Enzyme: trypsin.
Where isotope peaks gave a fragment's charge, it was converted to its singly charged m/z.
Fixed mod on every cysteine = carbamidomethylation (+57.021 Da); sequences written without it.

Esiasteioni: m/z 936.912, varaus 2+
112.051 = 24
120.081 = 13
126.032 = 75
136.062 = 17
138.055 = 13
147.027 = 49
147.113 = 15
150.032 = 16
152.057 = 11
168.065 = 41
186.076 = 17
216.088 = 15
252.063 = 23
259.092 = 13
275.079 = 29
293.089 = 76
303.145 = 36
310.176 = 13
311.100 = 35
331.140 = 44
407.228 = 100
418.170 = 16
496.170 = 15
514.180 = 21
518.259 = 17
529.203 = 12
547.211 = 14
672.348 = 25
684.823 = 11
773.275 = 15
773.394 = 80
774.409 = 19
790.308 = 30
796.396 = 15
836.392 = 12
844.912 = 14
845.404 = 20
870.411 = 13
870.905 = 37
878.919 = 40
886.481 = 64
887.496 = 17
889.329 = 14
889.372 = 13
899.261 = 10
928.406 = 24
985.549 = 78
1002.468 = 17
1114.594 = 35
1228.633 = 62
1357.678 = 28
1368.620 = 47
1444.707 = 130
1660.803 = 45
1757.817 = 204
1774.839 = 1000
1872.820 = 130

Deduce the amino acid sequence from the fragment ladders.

Given a precursor m/z of 936.912 and a charge of 2+, the neutral mass equals 1871.809 Da.

With water plus a proton (19.018) as the starting point, the y ladder from the C-terminus reads:
y1 147.113: +128.095 = K
y2 310.176: +163.063 = Y
y3 407.228: +97.052 = P
y5 672.348: +265.120 = a gap that fits H + Q (order open)
y6 773.394: +101.046 = T
y7 886.481: +113.087 = L/I
y8 985.549: +99.068 = V
y9 1114.594: +129.045 = E
y10 1228.633: +114.039 = N
y11 1357.678: +129.045 = E
y12 1444.707: +87.029 = S
MH+ - last y ion: 428.11 = residues left unassigned

From these steps alone: <428.11>SENEVLT<265.120>PYK. L is written for L/I.

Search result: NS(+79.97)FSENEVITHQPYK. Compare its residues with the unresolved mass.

428.11: NS(+79.97)F, 428.110 by calculation
265.120: HQ, 265.117 by calculation
The whole peptide comes to 1871.809 Da, against 1871.809 measured.

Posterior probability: 0.99
Fragment annotation: y1 +K (147.113), y2 +Y (310.176), y3 +P (407.228), y5 +HQ (672.348), y6 +T (773.394), y7 +I (886.481), y8 +V (985.549), y9 +E (1114.594), y10 +N (1228.633), y11 +E (1357.678), y12 +S (1444.707), y13²⁺ +F (796.396), y4-NH3 (518.259), y14-H3PO4 (1660.803), b3-H3PO4 (331.140), b4-H3PO4 (418.170), b5-H3PO4 (547.211), b7-H3PO4 (790.308), b8-H3PO4 (889.372), b12-H3PO4 (1368.620), prec-NH3²⁺ (928.406), prec (1872.820), F immonium (120.081), y6+i (774.409), y7+i (887.496)